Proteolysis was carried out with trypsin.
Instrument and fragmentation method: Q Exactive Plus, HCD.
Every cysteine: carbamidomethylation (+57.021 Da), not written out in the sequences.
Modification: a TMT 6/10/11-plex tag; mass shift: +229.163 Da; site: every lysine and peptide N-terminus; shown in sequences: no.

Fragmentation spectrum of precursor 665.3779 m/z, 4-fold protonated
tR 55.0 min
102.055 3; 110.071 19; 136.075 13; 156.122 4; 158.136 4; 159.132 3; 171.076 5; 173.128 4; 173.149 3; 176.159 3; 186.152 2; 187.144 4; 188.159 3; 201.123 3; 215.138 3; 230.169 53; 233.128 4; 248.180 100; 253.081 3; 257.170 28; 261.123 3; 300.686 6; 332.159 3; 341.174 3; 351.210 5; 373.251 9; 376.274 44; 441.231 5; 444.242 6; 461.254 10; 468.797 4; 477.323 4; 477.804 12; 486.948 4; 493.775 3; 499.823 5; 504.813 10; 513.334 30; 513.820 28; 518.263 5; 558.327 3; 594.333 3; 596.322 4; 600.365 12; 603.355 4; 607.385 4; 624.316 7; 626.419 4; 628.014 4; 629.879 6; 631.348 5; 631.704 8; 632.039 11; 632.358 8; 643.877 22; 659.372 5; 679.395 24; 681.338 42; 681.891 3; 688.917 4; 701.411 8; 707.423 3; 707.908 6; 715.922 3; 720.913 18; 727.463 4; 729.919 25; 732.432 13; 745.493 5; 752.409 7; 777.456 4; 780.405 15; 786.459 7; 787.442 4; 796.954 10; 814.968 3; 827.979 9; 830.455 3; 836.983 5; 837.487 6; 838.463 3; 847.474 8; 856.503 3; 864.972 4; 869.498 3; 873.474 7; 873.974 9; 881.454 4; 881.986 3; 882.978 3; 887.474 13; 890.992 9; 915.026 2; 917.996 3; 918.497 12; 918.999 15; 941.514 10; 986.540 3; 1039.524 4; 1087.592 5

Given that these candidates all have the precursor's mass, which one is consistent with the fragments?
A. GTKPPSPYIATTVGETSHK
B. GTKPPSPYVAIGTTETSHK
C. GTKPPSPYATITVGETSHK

It's C: GTKPPSPYATITVGETSHK.

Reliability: 99%
Ion assignments:
  102.055 imm(E)
  110.071 imm(H)
  136.075 imm(Y)
  230.169 cleaved tag
  257.170 y2^2+
  300.686 y3^2+
  332.159 int. PYA
  351.210 y4^2+
  373.251 b3^2+
  376.274 y1
  444.242 y6^2+
  493.775 y7^2+
  504.813 b6-H2O^2+
  513.334 y2
  513.820 b6^2+
  600.365 y3
  643.877 b8^2+
  679.395 b9^2+
  701.411 y4
  720.913 b10-H2O^2+
  729.919 b10^2+
  745.493 b3
  777.456 b11-H2O^2+
  786.459 b11^2+
  827.979 b12-H2O^2+
  830.455 y5
  836.983 b12^2+
  837.487 b12^2+ 13C
  887.474 y6
  915.026 b14^2+
  986.540 y7
  1087.592 y8